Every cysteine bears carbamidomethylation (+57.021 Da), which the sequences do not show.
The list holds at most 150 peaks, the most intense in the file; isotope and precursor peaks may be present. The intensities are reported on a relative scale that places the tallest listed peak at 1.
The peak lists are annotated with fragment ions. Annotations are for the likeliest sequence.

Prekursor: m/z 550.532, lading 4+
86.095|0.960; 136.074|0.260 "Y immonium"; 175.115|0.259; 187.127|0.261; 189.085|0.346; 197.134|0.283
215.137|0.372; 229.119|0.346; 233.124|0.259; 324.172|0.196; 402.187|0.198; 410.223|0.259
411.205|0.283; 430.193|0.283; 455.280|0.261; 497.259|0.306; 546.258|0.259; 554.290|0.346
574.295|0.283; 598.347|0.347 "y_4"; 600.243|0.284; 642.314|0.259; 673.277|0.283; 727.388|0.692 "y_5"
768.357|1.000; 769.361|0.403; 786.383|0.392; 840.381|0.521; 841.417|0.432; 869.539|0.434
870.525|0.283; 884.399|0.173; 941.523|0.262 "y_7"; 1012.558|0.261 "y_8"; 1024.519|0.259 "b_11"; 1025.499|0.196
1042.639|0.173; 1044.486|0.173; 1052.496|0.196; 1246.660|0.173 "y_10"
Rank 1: GTSTHDGIAIAYATLEYFIR
Estimated confidence: high
Alternative assignments: none in contention
PTMs: none
Share of listed intensity explained: 17%
Bond coverage: 6 of 19
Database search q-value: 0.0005
From protein: DNA mismatch repair protein Msh3 (MSH3, P20585)
Protein positions: 980-999
Precursor neutral mass: 2198.099 Da
Order taken from the database: G1-I10, T14-L15, Y17-R20

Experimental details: Sample origin: Homo sapiens. Sample details: material: induced pluripotent stem cells; strain: 32R1-P32. The peptides result from digestion with trypsin. Mass spectrometer: TripleTOF 5600.